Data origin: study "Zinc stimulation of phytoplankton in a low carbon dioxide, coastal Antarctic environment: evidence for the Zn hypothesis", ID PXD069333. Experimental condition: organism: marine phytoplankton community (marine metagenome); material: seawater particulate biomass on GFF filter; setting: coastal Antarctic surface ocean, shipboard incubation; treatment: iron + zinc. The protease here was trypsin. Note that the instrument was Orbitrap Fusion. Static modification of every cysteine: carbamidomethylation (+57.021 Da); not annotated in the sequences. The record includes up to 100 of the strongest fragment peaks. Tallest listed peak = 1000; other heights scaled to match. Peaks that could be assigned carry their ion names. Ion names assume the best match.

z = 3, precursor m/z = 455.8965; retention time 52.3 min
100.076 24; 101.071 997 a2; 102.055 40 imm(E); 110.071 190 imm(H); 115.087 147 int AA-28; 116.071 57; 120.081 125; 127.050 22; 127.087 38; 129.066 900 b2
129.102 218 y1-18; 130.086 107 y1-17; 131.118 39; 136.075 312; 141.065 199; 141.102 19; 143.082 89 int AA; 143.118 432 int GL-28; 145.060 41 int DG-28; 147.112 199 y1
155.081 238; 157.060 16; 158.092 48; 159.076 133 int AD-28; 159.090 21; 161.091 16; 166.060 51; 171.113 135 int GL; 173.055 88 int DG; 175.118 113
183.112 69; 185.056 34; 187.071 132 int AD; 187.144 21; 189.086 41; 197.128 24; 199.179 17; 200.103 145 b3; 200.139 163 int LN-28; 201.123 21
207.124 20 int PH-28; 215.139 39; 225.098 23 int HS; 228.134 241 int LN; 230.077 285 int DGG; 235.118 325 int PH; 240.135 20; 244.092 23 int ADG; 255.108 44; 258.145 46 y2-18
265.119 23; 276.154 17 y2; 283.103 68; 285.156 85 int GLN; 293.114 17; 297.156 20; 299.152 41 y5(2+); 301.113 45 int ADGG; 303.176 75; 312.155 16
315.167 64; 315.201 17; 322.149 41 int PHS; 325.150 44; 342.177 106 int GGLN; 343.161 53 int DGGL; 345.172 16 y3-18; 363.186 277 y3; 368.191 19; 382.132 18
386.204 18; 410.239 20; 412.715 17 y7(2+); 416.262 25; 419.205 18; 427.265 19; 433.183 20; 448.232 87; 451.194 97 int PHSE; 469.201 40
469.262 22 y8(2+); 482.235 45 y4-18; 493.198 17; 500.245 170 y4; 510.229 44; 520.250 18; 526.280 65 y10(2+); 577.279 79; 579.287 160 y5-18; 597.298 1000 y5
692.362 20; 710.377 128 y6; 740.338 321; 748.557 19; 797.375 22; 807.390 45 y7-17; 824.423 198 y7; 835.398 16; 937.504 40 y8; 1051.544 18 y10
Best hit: GAADGGLNIPHSEK
Estimated probability: 0.99
PTMs: none
Elemental formula: C57H92N18O21
Precursor mass error: -0.6 ppm
Explained intensity: 73%
Cleavages seen: 11 of 13
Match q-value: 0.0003
Stretches of unproven order: G1-A2